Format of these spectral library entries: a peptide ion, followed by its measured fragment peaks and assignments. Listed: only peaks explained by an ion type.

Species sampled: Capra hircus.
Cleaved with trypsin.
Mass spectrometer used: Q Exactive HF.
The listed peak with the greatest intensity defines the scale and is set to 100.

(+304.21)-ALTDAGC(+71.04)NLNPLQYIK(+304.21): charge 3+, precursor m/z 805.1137
101.071  17 "imm. Q" | 136.076  11 "imm. Y" | 232.075  8 "internal GC(+71.04)" | 289.097  10 "internal C(+71.04)N" | 305.209  22 "tag ion" | 339.203  42 "internal PLQ"
376.246  82 "b1" | 451.314  100 "y1" | 489.330  49 "b2" | 502.264  11 "internal PLQY" | 564.400  46 "y2" | 572.367  9 "b3-H2O"
590.385  10 "b3" | 687.402  9 "b4-H2O" | 705.403  99 "b4" | 727.465  43 "y3" | 776.445  46 "b5" | 833.464  75 "b6"
838.492  17 "y4-NH3" | 855.511  18 "y4" | 968.594  9 "y5" | 1007.518  14 "b7" | 1065.654  25 "y6" | 1121.543  45 "b8"
1348.669  14 "b10"
Match probability: 0.90